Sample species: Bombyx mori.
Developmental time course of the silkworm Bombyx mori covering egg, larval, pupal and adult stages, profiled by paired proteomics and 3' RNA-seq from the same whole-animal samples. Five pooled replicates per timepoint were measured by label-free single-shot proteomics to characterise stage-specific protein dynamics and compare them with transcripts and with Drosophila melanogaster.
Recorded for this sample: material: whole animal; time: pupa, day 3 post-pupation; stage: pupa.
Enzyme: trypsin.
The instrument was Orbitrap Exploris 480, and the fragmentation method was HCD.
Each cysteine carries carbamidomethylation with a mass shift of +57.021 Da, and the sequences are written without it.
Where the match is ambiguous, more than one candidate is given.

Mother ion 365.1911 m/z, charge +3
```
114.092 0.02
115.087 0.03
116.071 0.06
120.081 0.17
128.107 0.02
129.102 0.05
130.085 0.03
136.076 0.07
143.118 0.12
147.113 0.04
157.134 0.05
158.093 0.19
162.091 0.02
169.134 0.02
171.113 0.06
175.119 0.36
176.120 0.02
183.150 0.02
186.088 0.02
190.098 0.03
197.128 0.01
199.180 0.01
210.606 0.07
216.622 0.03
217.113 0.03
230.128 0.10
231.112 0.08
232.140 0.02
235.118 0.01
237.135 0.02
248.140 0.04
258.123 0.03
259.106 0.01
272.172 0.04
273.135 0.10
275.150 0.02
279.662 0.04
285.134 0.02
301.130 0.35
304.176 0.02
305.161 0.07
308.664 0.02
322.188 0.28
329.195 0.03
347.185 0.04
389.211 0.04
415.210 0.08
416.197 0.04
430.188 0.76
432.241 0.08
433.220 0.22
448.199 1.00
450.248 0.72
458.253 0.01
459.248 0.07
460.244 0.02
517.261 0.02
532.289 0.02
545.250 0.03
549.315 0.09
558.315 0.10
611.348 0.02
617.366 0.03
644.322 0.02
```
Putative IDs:
  HYFPVQFR [confident]
Mods: none
Formula: C54H72N14O11
Calculated monoisotopic mass: 1092.5505 Da
Precursor mass error: +0.9 ppm
Peak annotations: 120.081 (imm. F), 136.076 (imm. Y), 158.093 (y1-NH3), 169.134 (int(PV-CO)), 175.119 (y1), 176.120 (y1 isotope), 197.128 (int(PV)), 217.113 (y3-NH3^2), 273.135 (a2), 301.130 (b2), 304.176 (y2-H2O), 305.161 (y2-NH3), 322.188 (y2), 430.188 (b3-H2O), 433.220 (y3-NH3), 448.199 (b3), 450.248 (y3), 517.261 (a4), 532.289 (y4-NH3), 545.250 (b4), 549.315 (y4), 644.322 (b5)